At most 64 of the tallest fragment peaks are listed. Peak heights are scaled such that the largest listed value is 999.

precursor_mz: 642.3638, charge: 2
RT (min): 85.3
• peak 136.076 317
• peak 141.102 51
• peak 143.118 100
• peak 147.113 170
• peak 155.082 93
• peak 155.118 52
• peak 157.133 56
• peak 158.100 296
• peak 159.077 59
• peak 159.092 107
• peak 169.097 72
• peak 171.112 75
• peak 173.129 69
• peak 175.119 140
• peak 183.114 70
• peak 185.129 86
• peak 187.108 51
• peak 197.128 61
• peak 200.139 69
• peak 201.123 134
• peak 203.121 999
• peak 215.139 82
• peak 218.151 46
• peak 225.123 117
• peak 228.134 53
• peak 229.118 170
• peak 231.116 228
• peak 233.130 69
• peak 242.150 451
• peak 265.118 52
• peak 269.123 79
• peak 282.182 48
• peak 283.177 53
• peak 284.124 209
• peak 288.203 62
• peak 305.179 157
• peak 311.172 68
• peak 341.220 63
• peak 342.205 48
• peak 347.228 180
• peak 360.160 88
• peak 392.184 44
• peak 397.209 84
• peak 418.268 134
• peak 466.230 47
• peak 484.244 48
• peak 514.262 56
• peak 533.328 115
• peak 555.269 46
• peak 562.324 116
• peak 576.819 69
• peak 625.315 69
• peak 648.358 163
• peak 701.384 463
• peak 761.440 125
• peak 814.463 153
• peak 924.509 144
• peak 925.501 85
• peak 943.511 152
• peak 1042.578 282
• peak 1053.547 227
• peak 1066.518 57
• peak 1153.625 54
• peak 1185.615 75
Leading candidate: IQVELPADISAK
Assignment confidence: 99%
Could also be: none in contention
Chemical formula: C57H98N14O19 | Theoretical neutral mass: 1282.7133 Da | Error: -0.2 ppm | Share of listed intensity explained: 37% | Backbone bonds with an ion: 8 of 11 | Source protein: YcaO domain-containing protein (Rmet_4822, Q1LDU2) | Residues: 89-100 | Precursor neutral mass: 1282.713 Da | Order not shown by the fragments: I1-Q2, P6-D8
Matched peaks:
ion	m/z
y1	147.113
y2-H2O	200.139
y2-NH3	201.123
y2	218.151
b2-NH3	225.123
b2	242.150
int(LPA)	282.182
int(PAD)	284.124
y3	305.179
b3	341.220
int(VEL)	342.205
int(LPAD)	397.209
y4	418.268
int(PADIS)	484.244
y11-H2O 2+	576.819
y7	701.384
y8	814.463
y9-H2O	925.501
y9	943.511
y10	1042.578
y11-NH3	1153.625
Likely also present: MVEYLDSVSLK [z=2] - b2 231.116, y3 347.228, b3 360.160, y5 533.328, y6 648.358, y7 761.440, y8 924.509, y9 1053.547

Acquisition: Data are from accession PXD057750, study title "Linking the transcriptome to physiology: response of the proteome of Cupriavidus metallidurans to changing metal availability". Sample origin: Cupriavidus metallidurans CH34. Sample conditions: medium: Tris-buffered mineral salt medium with sodium gluconate. The protease used was trypsin. Acquisition: HCD on Orbitrap Exploris 480.